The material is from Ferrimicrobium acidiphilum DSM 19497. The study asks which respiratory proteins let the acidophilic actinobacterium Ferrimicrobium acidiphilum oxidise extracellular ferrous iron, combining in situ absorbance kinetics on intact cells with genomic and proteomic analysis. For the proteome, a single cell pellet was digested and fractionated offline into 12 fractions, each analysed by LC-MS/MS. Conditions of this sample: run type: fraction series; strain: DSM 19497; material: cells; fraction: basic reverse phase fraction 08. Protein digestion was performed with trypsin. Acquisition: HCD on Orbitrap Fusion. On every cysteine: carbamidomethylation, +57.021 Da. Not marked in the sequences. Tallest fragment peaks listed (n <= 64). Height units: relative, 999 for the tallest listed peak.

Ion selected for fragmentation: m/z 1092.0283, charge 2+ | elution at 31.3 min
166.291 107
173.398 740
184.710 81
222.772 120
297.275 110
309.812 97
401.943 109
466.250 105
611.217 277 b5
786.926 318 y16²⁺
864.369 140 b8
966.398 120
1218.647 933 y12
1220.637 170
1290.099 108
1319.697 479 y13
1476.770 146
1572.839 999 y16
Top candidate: GYM[Oxidation]NEPGVTPGSSTPTFVAVR
Certainty: low